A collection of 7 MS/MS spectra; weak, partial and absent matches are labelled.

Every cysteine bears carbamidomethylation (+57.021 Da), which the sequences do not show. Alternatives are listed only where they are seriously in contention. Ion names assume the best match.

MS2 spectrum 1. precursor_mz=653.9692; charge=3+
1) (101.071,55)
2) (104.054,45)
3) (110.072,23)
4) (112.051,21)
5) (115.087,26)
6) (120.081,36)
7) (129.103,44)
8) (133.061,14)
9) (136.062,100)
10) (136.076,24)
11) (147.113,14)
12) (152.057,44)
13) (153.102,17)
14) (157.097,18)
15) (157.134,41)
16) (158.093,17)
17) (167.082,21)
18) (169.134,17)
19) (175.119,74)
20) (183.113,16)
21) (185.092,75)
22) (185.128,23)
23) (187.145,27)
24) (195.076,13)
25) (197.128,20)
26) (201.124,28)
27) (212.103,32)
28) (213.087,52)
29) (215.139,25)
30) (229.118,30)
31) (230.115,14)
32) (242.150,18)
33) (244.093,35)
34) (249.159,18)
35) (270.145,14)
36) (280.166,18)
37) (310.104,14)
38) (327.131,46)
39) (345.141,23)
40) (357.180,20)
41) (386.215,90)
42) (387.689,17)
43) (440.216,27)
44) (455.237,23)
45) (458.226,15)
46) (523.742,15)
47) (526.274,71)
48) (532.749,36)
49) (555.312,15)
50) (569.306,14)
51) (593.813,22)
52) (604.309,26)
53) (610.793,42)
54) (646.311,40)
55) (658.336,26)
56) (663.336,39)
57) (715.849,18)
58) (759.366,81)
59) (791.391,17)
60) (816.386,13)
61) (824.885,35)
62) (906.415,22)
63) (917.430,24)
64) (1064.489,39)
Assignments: y1 +R (175.12) | y3 +PN (386.22) | b2 +ID (229.12) | b3 +Q (357.18) | b4 +T (458.23) | y1-NH3 (158.09) | y4-H3PO4 (455.24) | y5-H3PO4 (526.27) | y6-H3PO4 (663.34) | y7-H3PO4 (791.39) | y8-H3PO4 (906.42) | y10-H3PO4 (1064.49) | y10-H3PO4^2 (532.75) | y12-H3PO4^2 (610.79) | y13-H3PO4^2 (646.31) | b4-H2O (440.22) | a2 (201.12) | internal LAG (242.15) | internal DQT-H2O (327.13) | internal DQT (345.14) | immonium Q (101.07) | immonium H (110.07)
Putative IDs:
1. IDQTLAGVGTDQHAS(+79.97)PNR [firm]
Calculated mass: 1958.8847 Da; Mass error: +0.5 ppm; Bond coverage: 5 of 17; Protein: CCAAT-box-binding transcription factor (NCU09894, Q7S205); Neutral mass: 1958.886 Da

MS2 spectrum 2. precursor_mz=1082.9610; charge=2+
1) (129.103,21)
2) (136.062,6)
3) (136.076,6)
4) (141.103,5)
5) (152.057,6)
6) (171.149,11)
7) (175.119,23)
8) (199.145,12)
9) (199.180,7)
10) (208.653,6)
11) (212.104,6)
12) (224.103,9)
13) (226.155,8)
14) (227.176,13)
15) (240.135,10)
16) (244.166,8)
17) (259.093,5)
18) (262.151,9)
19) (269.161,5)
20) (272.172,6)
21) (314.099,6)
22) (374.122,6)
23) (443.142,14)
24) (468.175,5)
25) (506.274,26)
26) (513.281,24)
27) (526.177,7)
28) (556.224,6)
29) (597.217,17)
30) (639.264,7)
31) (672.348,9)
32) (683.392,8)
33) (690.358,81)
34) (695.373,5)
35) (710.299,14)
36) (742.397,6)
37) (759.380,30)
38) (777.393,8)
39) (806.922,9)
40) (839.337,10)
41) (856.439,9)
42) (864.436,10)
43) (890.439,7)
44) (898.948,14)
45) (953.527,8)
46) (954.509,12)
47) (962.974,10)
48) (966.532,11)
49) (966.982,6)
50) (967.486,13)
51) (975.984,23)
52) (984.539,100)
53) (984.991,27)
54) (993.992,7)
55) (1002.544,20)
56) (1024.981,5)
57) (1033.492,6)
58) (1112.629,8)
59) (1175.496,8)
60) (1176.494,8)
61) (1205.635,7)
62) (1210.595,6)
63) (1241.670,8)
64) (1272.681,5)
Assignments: y1 +R (175.12) | y2 +S (262.15) | y4 +PF (506.27) | y6 +PS (690.36) | y10 (1210.60) | y6-H2O (672.35) | y7-H3PO4 (759.38) | y7-H2O (839.34) | y10-H3PO4 (1112.63) | y11-H3PO4 (1241.67) | y13-H3PO4^2 (742.40) | y14-H3PO4^2 (806.92) | y15-H3PO4^2 (864.44) | internal KP (226.16) | internal EE (259.09) | internal DEE (374.12)
Putative IDs:
1. ATS(+79.97)DEEIEKPKS(+79.97)PSPFSR [fair]
2. AT(+79.97)SDEEIEKPKS(+79.97)PSPFSR [speculative]
Protein: PH domain-containing protein (NCU00935, Q7SFB2); Neutral mass: 2163.907 Da

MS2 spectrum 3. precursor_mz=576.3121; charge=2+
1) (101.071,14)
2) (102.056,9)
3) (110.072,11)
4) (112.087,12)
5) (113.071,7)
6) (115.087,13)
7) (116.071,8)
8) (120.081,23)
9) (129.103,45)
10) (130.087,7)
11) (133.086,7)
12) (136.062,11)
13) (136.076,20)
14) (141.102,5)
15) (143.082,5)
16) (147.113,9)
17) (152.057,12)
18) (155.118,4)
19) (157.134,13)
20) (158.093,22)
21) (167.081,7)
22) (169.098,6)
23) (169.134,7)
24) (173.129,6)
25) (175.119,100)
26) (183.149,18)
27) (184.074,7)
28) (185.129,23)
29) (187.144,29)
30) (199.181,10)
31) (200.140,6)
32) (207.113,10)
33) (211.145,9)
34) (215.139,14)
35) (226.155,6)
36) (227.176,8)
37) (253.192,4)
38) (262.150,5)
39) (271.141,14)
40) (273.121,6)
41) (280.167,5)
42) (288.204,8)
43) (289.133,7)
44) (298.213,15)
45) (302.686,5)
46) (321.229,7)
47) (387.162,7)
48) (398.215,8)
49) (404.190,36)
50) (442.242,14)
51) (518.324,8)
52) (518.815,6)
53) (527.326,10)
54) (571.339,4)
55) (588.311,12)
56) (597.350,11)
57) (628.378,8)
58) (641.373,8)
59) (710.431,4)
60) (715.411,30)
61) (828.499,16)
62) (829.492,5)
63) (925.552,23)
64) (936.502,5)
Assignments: y1 +R (175.12) | y2 +I (288.20) | b2 +KP (226.16) | y1-NH3 (158.09) | y6-H3PO4 (628.38) | y7-H3PO4 (715.41) | y8-H3PO4 (828.50) | y9-H3PO4 (925.55) | b3-H2O (321.23) | parent-H3PO4^2 (527.33) | immonium R-NH3 (112.09)
Putative IDs:
1. KPLSGTLS(+79.97)IR [tentative]
2. KPLSGT(+79.97)LSIR [tentative]
3. KPLS(+79.97)GTLSIR [speculative]
Protein: Protein kinase C-like (NCU06544, P87253); Neutral mass: 1150.610 Da

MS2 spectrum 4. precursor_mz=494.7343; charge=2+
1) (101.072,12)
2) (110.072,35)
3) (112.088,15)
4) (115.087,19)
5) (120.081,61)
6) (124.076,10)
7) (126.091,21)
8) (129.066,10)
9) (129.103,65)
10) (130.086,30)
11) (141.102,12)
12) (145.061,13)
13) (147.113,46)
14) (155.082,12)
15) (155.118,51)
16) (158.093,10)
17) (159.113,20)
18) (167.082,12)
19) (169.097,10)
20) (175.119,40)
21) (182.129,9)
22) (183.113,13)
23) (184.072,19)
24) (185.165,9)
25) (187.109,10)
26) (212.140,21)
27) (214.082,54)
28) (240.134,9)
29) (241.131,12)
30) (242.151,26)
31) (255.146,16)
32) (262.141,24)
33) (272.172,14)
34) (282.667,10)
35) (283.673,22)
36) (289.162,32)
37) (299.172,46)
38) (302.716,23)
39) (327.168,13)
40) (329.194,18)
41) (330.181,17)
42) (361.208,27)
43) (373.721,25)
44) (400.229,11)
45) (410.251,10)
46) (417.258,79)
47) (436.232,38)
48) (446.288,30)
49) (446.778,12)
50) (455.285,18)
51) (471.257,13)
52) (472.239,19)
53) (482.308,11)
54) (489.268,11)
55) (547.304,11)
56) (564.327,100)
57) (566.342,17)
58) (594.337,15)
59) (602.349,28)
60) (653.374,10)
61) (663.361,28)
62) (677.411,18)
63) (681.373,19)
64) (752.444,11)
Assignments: y1 +K (147.11) | y4 +GGR (417.26) | y5 +F (564.33) | y5^2 (282.67) | y6 +L (677.41) | b2 +SG (145.06) | y1-H2O (129.10) | y1-NH3 (130.09) | y4-NH3 (400.23) | y5-NH3 (547.30) | y7-H3PO4^2 (373.72) | b3-H3PO4 (214.08) | b4-H3PO4 (327.17) | immonium R-NH3 (112.09) | immonium F (120.08)
Putative IDs:
1. SGS(+79.97)LFGGRK [firm]
Calculated mass: 987.4539 Da; Mass error: +0.2 ppm; Bond coverage: 5 of 8; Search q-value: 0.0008; Protein: non-specific serine/threonine protein kinase (stk-16, V5IQZ8); Neutral mass: 987.454 Da

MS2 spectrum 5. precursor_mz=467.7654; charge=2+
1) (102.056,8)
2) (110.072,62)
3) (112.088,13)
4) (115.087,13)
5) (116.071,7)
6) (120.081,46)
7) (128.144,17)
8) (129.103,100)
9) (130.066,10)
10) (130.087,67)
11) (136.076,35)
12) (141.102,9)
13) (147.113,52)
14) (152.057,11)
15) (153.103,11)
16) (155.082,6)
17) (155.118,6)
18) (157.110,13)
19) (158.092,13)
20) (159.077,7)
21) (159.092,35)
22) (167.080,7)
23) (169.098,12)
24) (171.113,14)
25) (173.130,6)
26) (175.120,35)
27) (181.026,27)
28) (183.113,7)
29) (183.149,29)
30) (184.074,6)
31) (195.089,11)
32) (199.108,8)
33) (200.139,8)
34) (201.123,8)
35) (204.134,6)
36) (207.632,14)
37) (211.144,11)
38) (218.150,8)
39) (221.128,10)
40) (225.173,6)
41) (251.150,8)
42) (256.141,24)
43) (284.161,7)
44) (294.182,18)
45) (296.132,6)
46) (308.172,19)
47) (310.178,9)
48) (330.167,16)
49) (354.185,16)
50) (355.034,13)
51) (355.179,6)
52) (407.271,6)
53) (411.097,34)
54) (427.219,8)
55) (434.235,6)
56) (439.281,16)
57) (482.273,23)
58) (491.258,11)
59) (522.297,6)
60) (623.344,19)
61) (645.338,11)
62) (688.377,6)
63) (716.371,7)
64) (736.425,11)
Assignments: y1 +K (147.11) | y2 +F (294.18) | y3 +L (407.27) | y4 +D (522.30) | y5 +T (623.34) | y6 +I (736.43) | b2 +TP (199.11) | y1-H2O (129.10) | y1-NH3 (130.09) | a2 (171.11) | internal ITD (330.17) | internal PITD (427.22) | immonium F (120.08)
Putative IDs:
1. TPITDLFK [firm]
Calculated mass: 933.5171 Da; Mass error: -0.9 ppm; Bond coverage: 6 of 7; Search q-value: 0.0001; Protein: Oxidoreductase (NCU09931, F5H9K1); Neutral mass: 933.516 Da

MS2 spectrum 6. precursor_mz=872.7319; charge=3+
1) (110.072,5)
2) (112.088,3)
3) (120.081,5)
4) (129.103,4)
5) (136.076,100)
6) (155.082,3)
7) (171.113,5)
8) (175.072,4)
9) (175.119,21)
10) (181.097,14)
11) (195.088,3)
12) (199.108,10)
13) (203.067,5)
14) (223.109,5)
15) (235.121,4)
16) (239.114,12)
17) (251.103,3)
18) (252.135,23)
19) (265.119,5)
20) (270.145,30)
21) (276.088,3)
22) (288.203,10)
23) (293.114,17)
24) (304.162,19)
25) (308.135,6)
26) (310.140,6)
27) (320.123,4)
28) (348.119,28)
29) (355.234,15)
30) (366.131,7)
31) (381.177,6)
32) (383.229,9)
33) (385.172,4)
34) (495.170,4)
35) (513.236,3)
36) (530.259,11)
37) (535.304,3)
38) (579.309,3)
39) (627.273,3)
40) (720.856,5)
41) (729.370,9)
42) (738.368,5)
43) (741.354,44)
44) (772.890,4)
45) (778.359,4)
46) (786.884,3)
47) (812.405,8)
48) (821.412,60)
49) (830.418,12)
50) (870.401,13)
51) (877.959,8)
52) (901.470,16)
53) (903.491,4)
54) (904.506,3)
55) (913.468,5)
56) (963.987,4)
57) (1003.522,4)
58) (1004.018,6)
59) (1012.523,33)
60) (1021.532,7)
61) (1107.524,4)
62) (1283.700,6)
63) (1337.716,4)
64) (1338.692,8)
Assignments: y1 +R (175.12) | y2 +E (304.16) | y4 +PE (530.26) | y6 +PN (741.35) | y12^2 (778.36) | y14^2 +PS (870.40) | b2 +DS (203.07) | b3 +Y (366.13) | b4 +E (495.17) | y4-NH3 (513.24) | y5-NH3 (627.27) | y9-H3PO4 (1107.52) | y12-H3PO4^2 (729.37) | y13-H3PO4^2 (772.89) | y14-H3PO4^2 (821.41) | y15-H3PO4^2 (877.96) | y16-H3PO4^2 (913.47) | y18-H3PO4^2 (1012.52) | b3-H2O (348.12) | a2 (175.07) | internal PT-CO (171.11) | internal PT-H2O (181.10) | internal PT (199.11) | internal SY-CO (223.11) | internal SY (251.10) | internal PTA-H2O (252.14) | internal YE-CO (265.12) | internal PTA (270.15) | internal YE (293.11) | internal PTAI (383.23) | internal PSPPR (535.30) | immonium R-NH3 (112.09) | immonium Y (136.08)
Putative IDs:
1. DSYEPTAIPSPPRPWT(+79.97)PNPEER [firm]
Calculated mass: 2615.1693 Da; Mass error: +1.7 ppm; Bond coverage: 9 of 21; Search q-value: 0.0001; Protein: Uncharacterized protein (NCU01737, F5HG24); Neutral mass: 2615.174 Da

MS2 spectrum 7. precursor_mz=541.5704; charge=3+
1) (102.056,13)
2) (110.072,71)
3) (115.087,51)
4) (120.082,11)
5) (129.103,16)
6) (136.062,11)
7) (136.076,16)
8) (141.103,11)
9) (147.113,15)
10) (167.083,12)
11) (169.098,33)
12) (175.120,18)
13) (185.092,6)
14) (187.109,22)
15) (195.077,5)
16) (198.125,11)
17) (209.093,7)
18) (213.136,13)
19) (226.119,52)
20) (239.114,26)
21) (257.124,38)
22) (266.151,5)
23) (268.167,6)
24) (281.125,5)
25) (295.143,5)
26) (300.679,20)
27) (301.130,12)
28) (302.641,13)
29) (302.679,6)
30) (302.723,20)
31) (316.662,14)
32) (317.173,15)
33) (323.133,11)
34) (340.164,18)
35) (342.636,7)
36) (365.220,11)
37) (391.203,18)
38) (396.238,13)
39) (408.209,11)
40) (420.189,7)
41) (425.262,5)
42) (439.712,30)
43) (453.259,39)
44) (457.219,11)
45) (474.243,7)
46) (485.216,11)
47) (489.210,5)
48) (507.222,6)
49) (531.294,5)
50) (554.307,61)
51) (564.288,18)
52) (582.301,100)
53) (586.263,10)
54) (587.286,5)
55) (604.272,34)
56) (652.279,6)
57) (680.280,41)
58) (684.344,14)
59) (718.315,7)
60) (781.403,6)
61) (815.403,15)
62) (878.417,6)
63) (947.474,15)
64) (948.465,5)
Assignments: y2 +HT (257.12) | y3 +Y (420.19) | y4 +S (507.22) | y5 +P (604.27) | y5^2 (302.64) | y6 +N (718.32) | b6 (680.28) | y1-H2O (102.06) | y2-H2O (239.11) | y4-H2O (489.21) | y5-H2O (586.26) | b4-H3PO4 (396.24) | b5-H3PO4 (453.26) | b6-H3PO4 (582.30) | a6 (652.28) | internal PQN (340.16) | internal PSYH (485.22) | immonium H (110.07) | immonium Y (136.08)
Putative IDs:
1. RLGS(+79.97)GEPQNPSYHT [firm]
Calculated mass: 1621.6886 Da; Mass error: +0.5 ppm; Bond coverage: 6 of 13; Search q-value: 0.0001; Protein: Zinc finger protein 58 (NCU03975, Q7RU10); Neutral mass: 1621.689 Da

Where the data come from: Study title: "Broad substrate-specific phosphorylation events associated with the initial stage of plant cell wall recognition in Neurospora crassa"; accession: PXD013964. Taxonomy: Neurospora crassa. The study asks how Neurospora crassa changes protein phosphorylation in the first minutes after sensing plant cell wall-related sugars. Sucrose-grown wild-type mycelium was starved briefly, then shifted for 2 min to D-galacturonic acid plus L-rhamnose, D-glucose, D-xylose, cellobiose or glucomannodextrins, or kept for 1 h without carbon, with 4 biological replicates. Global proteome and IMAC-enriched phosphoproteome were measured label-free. The proteins underwent trypsin digestion. Spectra from Q Exactive.